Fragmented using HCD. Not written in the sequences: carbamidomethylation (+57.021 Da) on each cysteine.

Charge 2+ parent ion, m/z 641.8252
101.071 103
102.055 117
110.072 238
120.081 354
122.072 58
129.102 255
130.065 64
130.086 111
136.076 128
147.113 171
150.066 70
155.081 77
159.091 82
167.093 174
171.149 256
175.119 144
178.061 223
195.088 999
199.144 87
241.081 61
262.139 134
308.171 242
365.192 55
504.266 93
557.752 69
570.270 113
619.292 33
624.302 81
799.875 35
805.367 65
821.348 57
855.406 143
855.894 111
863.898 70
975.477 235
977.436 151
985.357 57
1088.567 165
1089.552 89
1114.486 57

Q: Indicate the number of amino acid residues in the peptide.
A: The peptide has 11 residues.

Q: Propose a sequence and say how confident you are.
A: GHIGLWDLEDK, confident

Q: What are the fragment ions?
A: 102.055 = immonium E, 110.072 = immonium H, 129.102 = y1-H2O, 130.086 = y1-NH3, 147.113 = y1, 159.091 = immonium W, 167.093 = a2, 195.088 = b2, 262.139 = y2, 308.171 = b3, 365.192 = b4, 504.266 = y4, 619.292 = y5, 805.367 = y6, 975.477 = y8, 1088.567 = y9

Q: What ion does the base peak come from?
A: m/z 195.088, ion b2, the first 2 residues (GH), charge 1+.

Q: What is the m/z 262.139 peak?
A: mz=262.139; ion=y2; description=the last 2 residues (DK), charge 1+

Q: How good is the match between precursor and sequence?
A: +0.4 ppm, based on a calculated m/z of 641.8250.